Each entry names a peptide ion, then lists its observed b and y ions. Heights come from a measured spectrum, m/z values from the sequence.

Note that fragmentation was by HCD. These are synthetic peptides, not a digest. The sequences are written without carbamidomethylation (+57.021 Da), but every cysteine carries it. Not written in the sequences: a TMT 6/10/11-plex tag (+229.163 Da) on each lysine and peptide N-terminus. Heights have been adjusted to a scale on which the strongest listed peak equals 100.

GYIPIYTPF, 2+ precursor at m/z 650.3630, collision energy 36
<peaks>
166.086 ... 9 [y1]
263.139 ... 83 [y2]
287.192 ... 4 [b1]
364.187 ... 5 [y3]
450.255 ... 49 [b2]
563.339 ... 100 [b3]
660.392 ... 13 [b4]
773.476 ... 50 [b5]
936.539 ... 20 [b6]
1037.587 ... 5 [b7]
</peaks>

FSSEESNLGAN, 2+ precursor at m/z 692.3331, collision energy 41
<peaks>
133.061 ... 68 [y1]
204.098 ... 15 [y2]
261.119 ... 7 [y3]
377.239 ... 25 [b1]
464.271 ... 27 [b2]
551.303 ... 28 [b3]
680.345 ... 87 [b4]
809.388 ... 84 [b5]
896.420 ... 71 [b6]
1010.463 ... 100 [b7]
1180.568 ... 5 [b9]
</peaks>

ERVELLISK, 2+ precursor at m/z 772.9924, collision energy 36
<peaks>
359.213 ... 21 [b1]
376.276 ... 90 [y1]
428.758 ... 4 [b5^2]
463.308 ... 95 [y2]
485.300 ... 12 [b6^2]
515.314 ... 45 [b2]
541.842 ... 7 [b7^2]
576.392 ... 42 [y3]
585.358 ... 11 [b8^2]
593.890 ... 100 [y8^2]
614.382 ... 12 [b3]
689.476 ... 29 [y4]
743.425 ... 71 [b4]
802.560 ... 60 [y5]
856.509 ... 16 [b5]
931.603 ... 28 [y6]
969.593 ... 29 [b6]
1030.671 ... 48 [y7]
1082.677 ... 34 [b7]
1169.709 ... 33 [b8]
1186.772 ... 14 [y8]
</peaks>

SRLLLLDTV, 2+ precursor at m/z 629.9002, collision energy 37
<peaks>
118.086 ... 3 [y1]
219.134 ... 10 [y2]
350.239 ... 5 [b4^2]
406.781 ... 10 [b5^2]
463.323 ... 10 [b6^2]
473.303 ... 2 [b2]
520.837 ... 100 [b7^2]
571.361 ... 11 [b8^2]
699.471 ... 3 [b4]
812.556 ... 6 [b5]
925.640 ... 3 [b6]
1040.667 ... 8 [b7]
</peaks>

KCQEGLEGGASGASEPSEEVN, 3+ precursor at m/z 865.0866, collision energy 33
<peaks>
133.061 ... 15 [y1]
232.129 ... 11 [y2]
438.262 ... 1 [b3^2]
502.784 ... 3 [b4^2]
531.294 ... 3 [b5^2]
587.428 ... 3 [b1]
587.836 ... 6 [b6^2]
652.358 ... 19 [b7^2]
674.299 ... 17 [y6]
680.868 ... 6 [b8^2]
709.379 ... 17 [b9^2]
744.898 ... 30 [b10^2]
788.414 ... 24 [b11^2]
816.924 ... 35 [b12^2]
852.443 ... 50 [b13^2]
875.517 ... 1 [b3]
895.959 ... 35 [b14^2]
960.480 ... 100 [b15^2]
1004.560 ... 4 [b4]
1052.523 ... 4 [b17^2]
1061.581 ... 1 [b5]
1117.044 ... 7 [b18^2]
1174.665 ... 3 [b6]
1181.565 ... 11 [b19^2]
1303.708 ... 4 [b7]
1360.729 ... 1 [b8]
1488.788 ... 2 [b10]
</peaks>

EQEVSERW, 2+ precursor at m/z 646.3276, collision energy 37
<peaks>
205.097 ... 8 [y1]
359.213 ... 29 [b1]
361.198 ... 29 [y2]
487.271 ... 25 [b2]
544.283 ... 33 [b7^2]
577.273 ... 8 [y4]
616.314 ... 100 [b3]
676.341 ... 25 [y5]
715.382 ... 58 [b4]
802.414 ... 38 [b5]
805.384 ... 8 [y6]
931.457 ... 42 [b6]
933.442 ... 38 [y7]
</peaks>

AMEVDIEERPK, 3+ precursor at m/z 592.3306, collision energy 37
<peaks>
237.168 ... 11 [y2^2]
301.207 ... 20 [b1]
315.218 ... 21 [y3^2]
376.276 ... 16 [y1]
379.740 ... 54 [y4^2]
432.248 ... 14 [b2]
444.261 ... 2 [y5^2]
473.328 ... 80 [y2]
500.803 ... 88 [y6^2]
558.317 ... 4 [y7^2]
561.290 ... 34 [b3]
607.851 ... 9 [y8^2]
629.430 ... 3 [y3]
651.832 ... 7 [b9^2]
660.359 ... 13 [b4]
672.372 ... 4 [y9^2]
737.892 ... 11 [y10^2]
775.386 ... 100 [b5]
887.515 ... 5 [y5]
888.470 ... 13 [b6]
1000.599 ... 4 [y6]
1017.512 ... 14 [b7]
1115.626 ... 6 [y7]
1146.555 ... 4 [b8]
1214.694 ... 5 [y8]
1343.737 ... 2 [y9]
1474.777 ... 1 [y10]
</peaks>

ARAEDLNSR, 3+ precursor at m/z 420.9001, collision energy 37
<peaks>
175.119 ... 91 [y1]
229.158 ... 18 [b2^2]
262.151 ... 20 [y2]
301.207 ... 8 [b1]
329.198 ... 18 [b4^2]
376.194 ... 34 [y3]
386.711 ... 100 [b5^2]
443.253 ... 10 [b6^2]
489.278 ... 50 [y4]
500.275 ... 23 [b7^2]
543.791 ... 21 [b8^2]
604.305 ... 33 [y5]
733.348 ... 14 [y6]
772.415 ... 7 [b5]
804.385 ... 21 [y7]
</peaks>

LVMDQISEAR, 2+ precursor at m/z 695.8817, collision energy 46
<peaks>
175.119 ... 89 [y1]
246.156 ... 88 [y2]
343.254 ... 100 [b1]
375.199 ... 7 [y3]
442.323 ... 68 [b2]
462.231 ... 11 [y4]
573.363 ... 32 [b3]
575.315 ... 7 [y5]
688.390 ... 97 [b4]
703.373 ... 41 [y6]
816.449 ... 34 [b5]
818.400 ... 5 [y7]
929.533 ... 3 [b6]
949.441 ... 5 [y8]
1048.509 ... 6 [y9]
</peaks>

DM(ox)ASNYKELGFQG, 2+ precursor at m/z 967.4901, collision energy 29
<peaks>
204.098 ... 19 [y2]
345.197 ... 100 [b1]
351.166 ... 7 [y3]
408.188 ... 3 [y4]
492.233 ... 17 [b2]
521.272 ... 6 [y5]
563.270 ... 12 [b3]
642.843 ... 32 [y9^2]
650.302 ... 11 [b4]
707.358 ... 88 [b8^2]
763.900 ... 91 [b9^2]
792.411 ... 62 [b10^2]
865.945 ... 74 [b11^2]
929.974 ... 92 [b12^2]
1007.572 ... 20 [y7]
1170.636 ... 12 [y8]
1284.666 ... 14 [b7]
1371.711 ... 15 [y10]
1413.708 ... 3 [b8]
1442.748 ... 11 [y11]
1526.792 ... 6 [b9]
</peaks>

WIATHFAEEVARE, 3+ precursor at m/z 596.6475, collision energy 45
<peaks>
148.060 ... 6 [y1]
304.162 ... 5 [y2]
375.199 ... 7 [y3]
416.250 ... 71 [b1]
419.742 ... 11 [b5^2]
474.267 ... 27 [y4]
493.276 ... 4 [b6^2]
528.795 ... 2 [b7^2]
529.334 ... 69 [b2]
593.316 ... 3 [b8^2]
600.371 ... 100 [b3]
603.310 ... 27 [y5]
701.418 ... 72 [b4]
732.352 ... 18 [y6]
803.389 ... 42 [y7]
838.477 ... 2 [b5]
950.458 ... 23 [y8]
1087.517 ... 2 [y9]
</peaks>

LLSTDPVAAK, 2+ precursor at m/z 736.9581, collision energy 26
<peaks>
343.254 ... 17 [b1]
376.276 ... 7 [y1]
447.313 ... 3 [y2]
456.338 ... 14 [b2]
518.350 ... 3 [y3]
543.370 ... 6 [b3]
644.418 ... 2 [b4]
714.471 ... 100 [y5]
759.445 ... 94 [b5]
829.498 ... 6 [y6]
930.546 ... 5 [y7]
955.566 ... 2 [b7]
1017.578 ... 16 [y8]
1026.603 ... 3 [b8]
1097.640 ... 5 [b9]
1130.662 ... 14 [y9]
</peaks>